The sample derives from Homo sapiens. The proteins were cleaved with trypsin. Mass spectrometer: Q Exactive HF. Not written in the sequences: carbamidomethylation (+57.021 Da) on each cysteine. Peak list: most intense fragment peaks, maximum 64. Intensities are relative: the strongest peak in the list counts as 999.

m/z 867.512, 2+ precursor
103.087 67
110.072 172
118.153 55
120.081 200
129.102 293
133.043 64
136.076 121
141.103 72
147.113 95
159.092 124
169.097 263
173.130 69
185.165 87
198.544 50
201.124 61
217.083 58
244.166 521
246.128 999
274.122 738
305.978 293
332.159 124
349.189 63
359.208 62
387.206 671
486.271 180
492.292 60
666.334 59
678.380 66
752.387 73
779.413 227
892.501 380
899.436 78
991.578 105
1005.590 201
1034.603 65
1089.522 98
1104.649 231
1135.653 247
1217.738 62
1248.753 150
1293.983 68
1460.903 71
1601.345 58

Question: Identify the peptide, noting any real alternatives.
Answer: CILVITWIQHLIPK
Posterior probability: 0.99

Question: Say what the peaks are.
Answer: 110.072 = Imm-H | 129.102 = y1-H2O | 133.043 = a1 | 147.113 = y1 | 159.092 = Imm-W | 244.166 = y2 | 246.128 = a2 | 274.122 = b2 | 359.208 = a3 | 387.206 = b3 | 486.271 = b4 | 492.292 = internal IQHL | 1034.603 = y8 | 1135.653 = y9 | 1248.753 = y10 | 1460.903 = y12